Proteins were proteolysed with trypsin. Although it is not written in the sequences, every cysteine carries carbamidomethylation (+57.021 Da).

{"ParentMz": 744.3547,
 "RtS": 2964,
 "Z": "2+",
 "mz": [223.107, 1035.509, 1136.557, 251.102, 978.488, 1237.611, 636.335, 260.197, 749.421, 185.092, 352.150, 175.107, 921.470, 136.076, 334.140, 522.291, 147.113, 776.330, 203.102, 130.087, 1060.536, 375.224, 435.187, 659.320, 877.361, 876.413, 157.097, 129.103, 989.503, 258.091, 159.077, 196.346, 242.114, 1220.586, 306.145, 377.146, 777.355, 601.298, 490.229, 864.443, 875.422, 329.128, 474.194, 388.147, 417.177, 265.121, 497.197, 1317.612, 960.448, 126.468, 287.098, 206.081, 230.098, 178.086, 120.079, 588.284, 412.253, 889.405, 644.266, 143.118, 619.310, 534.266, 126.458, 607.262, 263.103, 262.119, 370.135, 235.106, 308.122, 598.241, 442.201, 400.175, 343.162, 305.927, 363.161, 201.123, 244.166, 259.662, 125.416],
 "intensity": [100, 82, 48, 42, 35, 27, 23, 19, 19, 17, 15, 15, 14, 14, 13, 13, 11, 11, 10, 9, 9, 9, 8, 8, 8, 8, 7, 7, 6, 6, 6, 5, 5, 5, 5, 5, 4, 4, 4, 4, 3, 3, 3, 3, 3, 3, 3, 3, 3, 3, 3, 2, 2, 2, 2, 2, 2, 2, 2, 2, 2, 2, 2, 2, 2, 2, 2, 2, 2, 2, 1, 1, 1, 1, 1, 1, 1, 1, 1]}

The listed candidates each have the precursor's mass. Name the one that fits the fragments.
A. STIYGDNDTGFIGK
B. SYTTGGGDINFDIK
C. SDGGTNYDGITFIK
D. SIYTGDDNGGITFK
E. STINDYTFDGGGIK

Candidate B: SYTTGGGDINFDIK.

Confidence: 99%
Peak labels: 120.079 [immonium F], 129.103 [y1-H2O], 130.087 [y1-NH3], 136.076 [immonium Y], 147.113 [y1], 159.077 [int(TG)], 175.107 [int(TT-CO)], 185.092 [int(TT-H2O)], 203.102 [int(TT)], 223.107 [a2], 235.106 [int(FD-CO)], 251.102 [b2], 260.197 [y2], 262.119 [int(NF)], 263.103 [int(FD)], 265.121 [int(YT)], 287.098 [int(GGGD)], 334.140 [b3-H2O], 343.162 [int(DIN)], 352.150 [b3], 375.224 [y3], 377.146 [int(NFD)], 435.187 [b4-H2O], 490.229 [int(DINF)], 522.291 [y4], 619.310 [y12^2], 636.335 [y5], 749.421 [y6], 864.443 [y7], 921.470 [y8], 978.488 [y9], 1035.509 [y10], 1136.557 [y11], 1220.586 [y12-NH3], 1237.611 [y12]